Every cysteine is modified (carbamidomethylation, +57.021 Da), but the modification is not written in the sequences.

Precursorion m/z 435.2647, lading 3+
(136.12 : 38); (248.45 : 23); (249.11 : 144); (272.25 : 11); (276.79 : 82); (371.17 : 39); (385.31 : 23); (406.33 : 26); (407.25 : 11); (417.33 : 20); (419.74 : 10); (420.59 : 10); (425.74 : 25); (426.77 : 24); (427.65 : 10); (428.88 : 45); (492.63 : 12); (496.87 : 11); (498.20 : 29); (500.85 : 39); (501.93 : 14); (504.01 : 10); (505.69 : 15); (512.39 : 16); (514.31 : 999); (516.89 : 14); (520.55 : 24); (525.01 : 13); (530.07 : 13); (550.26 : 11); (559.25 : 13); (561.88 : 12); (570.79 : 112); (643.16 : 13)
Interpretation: YISEKGKILPR
Est. probability: 99%
Elemental formula: C60H102N16O16 | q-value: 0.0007 | From protein: Small ribosomal subunit protein bS18 (rpsR, A0A2T5III7) | Protein positions: 38-48 | Taxon: Trichococcus patagoniensis | Precursor neutral mass: 1302.772 Da | Order not fixed by the main ion series: S3-E4, K5-K7, L9-R11
Fragment annotation:
- y3, 385.31
- y4, 498.20
- y7(2+), 406.33
- y9(2+), 514.31
- y10(2+), 570.79
- b2, 276.79
- a2, 249.11

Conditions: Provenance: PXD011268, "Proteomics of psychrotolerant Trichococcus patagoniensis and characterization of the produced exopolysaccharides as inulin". Sample organism: Trichococcus patagoniensis. Cells lysed by French press; 40 µg protein run briefly on SDS gel, Coomassie stained, reduced and carbamidomethylated, cut into 4 slices, in-gel trypsin digestion; nanoLC–LTQ-Orbitrap XL MS/MS. Proteolysis was carried out with trypsin. The experiment used CID for fragmentation. The fragment scans are low resolution (about ±0.5 m/z).